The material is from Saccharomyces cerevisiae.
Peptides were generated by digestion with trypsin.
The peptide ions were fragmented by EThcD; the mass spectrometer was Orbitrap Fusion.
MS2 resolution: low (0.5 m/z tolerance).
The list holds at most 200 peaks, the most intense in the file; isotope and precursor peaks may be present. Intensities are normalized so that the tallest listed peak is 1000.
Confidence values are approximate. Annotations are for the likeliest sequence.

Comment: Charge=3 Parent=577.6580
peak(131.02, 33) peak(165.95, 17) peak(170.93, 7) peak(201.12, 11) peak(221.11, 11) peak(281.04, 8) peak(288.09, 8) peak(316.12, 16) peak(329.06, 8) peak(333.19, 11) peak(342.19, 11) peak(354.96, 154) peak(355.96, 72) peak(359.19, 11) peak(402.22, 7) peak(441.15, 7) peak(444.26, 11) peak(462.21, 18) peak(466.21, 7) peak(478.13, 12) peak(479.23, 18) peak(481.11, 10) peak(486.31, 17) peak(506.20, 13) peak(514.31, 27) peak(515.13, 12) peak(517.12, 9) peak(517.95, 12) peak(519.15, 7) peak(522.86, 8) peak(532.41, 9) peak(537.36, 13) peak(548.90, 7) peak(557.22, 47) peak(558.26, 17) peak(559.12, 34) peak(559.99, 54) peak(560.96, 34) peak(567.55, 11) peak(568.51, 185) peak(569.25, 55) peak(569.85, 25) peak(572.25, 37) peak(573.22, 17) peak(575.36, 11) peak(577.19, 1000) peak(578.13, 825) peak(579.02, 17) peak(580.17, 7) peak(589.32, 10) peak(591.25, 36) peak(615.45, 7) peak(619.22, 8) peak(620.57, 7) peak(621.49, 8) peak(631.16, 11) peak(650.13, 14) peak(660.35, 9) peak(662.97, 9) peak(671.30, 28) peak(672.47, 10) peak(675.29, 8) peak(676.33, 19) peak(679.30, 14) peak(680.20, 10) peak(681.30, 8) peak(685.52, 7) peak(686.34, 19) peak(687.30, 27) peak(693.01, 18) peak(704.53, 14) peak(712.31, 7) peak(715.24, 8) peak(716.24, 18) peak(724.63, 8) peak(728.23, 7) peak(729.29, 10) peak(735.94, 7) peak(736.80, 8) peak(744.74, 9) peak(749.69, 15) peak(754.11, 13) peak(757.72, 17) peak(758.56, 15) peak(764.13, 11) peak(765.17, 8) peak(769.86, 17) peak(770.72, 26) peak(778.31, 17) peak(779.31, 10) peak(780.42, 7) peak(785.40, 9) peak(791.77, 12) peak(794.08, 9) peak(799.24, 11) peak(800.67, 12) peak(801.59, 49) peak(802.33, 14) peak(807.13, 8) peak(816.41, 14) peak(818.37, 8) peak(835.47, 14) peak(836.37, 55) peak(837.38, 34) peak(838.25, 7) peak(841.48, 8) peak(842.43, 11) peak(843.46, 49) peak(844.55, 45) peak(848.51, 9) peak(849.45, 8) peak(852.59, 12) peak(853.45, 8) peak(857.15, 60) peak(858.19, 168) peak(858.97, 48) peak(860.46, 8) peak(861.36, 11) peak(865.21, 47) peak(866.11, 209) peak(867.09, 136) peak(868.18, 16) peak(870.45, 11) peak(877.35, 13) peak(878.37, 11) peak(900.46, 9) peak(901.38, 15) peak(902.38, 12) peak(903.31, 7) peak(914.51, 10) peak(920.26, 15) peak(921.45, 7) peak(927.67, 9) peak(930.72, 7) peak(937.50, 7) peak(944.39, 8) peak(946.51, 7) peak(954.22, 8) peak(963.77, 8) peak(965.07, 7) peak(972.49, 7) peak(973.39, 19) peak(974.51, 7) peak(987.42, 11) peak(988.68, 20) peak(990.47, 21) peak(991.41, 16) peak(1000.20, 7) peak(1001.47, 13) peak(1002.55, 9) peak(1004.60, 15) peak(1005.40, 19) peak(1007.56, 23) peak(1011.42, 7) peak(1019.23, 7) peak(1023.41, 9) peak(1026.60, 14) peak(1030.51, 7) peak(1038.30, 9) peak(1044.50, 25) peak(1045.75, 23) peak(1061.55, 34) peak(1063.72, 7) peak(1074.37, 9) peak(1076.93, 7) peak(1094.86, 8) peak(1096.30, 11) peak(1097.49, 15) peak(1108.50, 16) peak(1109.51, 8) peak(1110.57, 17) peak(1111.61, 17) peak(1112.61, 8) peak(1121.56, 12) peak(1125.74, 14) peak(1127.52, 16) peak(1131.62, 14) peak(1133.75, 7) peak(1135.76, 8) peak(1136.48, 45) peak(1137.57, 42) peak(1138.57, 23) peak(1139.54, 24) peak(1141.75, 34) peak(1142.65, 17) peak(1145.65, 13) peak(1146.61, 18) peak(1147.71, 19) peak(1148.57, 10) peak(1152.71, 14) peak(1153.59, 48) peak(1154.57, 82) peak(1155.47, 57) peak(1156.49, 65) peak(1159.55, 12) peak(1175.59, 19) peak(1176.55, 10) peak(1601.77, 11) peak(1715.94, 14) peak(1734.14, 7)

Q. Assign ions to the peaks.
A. 671.30 is z6, 1141.75 is z10, 801.59 is z14^2, 316.12 is b3 +ISD, 693.01 is b12^2, 462.21 is c4, 591.25 is c5 +E, 1061.55 is c9, 1175.59 is c10 +N, 572.25 is precursor-NH3^3

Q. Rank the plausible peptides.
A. ISDEELMLLNLISLK
Conf.: 0.99
Not ruled out: nothing close